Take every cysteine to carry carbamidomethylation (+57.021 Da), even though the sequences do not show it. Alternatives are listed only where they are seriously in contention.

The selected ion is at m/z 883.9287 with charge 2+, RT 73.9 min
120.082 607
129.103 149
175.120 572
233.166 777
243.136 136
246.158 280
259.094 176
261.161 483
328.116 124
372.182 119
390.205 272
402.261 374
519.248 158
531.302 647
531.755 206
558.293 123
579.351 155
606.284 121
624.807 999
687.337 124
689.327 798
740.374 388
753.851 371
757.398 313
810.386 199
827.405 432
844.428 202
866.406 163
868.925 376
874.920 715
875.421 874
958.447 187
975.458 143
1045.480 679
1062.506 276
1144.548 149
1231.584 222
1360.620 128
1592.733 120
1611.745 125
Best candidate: FLEESVSMSPEERAR
Confidence in the match: near certain, 99%
Molecular formula: C74H119N21O27S | Monoisotopic mass: 1765.8305 Da | Precursor mass error: +7.0 ppm | Matched intensity: 89% | Backbone bonds with an ion: 12 of 14 | Taxon: Homo sapiens | Precursor neutral mass: 1765.843 Da | Order not fixed by the main ion series: S7-M8, P10-E11
Interpreted peaks: y1 (175.120), y2 (246.158), y3 (402.261), y4 (531.302), y6 (757.398), y7 (844.428), y9 (1062.506), y9++ (531.755), y11++ (624.807), y12++ (689.327), y13++ (753.851), y14++ (810.386), b2 (261.161), b3 (390.205), b4 (519.248), b5 (606.284), b14 (1592.733), y6-NH3 (740.374), y7-NH3 (827.405), y8-NH3 (958.447), y9-NH3 (1045.480), y10-NH3 (1144.548), y11-NH3 (1231.584), y12-NH3 (1360.620), b6-H2O (687.337), a2 (233.166), precursor-H2O++ (874.920), precursor-NH3++ (875.421), internal-LE (243.136), internal-EE (259.094), F immonium (120.082)

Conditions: Sample source (organism): Homo sapiens. Sample conditions: method: Q Exactive, LC-MS/MS. Proteolysis: trypsin. Peptide fragmentation: HCD.